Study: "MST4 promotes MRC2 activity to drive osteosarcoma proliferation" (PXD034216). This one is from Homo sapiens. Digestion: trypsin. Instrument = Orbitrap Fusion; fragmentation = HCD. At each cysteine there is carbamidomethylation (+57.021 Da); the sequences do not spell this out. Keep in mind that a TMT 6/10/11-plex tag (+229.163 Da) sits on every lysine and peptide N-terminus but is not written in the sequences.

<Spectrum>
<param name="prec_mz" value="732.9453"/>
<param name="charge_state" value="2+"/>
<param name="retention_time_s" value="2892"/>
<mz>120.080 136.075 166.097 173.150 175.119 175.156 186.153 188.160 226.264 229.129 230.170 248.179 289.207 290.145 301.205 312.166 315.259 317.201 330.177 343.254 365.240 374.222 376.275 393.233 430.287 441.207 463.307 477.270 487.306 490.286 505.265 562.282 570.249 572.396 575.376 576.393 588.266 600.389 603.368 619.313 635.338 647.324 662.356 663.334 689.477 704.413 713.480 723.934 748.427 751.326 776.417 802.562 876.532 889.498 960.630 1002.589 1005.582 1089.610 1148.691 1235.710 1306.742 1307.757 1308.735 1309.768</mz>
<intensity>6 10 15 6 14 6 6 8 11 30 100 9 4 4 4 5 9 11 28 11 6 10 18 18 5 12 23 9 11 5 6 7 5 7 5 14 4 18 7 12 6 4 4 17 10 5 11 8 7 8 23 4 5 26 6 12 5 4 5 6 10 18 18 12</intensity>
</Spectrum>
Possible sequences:
#1 SGMGTLLISK (prob. 50%)
#2 SGMGTLLLSK (prob. 50%)
Assignments, taking the likeliest candidate:
y1	376.275
y2	463.307
y3	576.393
y4	689.477
y5	802.562
y7	960.630
y9	1148.691
b1	317.201
b2	374.222
b3	505.265
b4	562.282
b5	663.334
b6	776.417
b7	889.498
b8	1002.589
b9	1089.610
a1	289.207
a3	477.270
a5	635.338
a6	748.427
parent-H2O(2+)	723.934
intact tag	230.170